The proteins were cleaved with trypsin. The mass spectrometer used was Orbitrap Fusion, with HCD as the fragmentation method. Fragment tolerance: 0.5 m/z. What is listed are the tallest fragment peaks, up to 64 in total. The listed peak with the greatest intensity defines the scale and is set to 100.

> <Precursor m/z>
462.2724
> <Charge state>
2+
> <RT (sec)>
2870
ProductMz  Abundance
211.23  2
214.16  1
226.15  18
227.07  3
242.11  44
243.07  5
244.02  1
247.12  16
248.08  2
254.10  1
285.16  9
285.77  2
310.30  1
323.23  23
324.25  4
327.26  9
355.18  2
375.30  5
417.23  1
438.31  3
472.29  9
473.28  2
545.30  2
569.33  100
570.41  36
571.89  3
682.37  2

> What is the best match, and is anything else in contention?
#1 AGLIPPKPM - high, 99%

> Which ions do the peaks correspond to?
242.11 b3; 247.12 y2; 285.16 y5²⁺; 327.26 a4; 375.30 y3; 472.29 y4; 473.28 y4 isotope; 569.33 y5; 570.41 y5 isotope; 682.37 y6

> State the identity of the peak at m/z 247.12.
It is y2 at m/z 247.12: the last 2 residues (PM), charge 1+.

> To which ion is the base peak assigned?
Peak at m/z 569.33, assigned y5: the last 5 residues (PPKPM), charge 1+.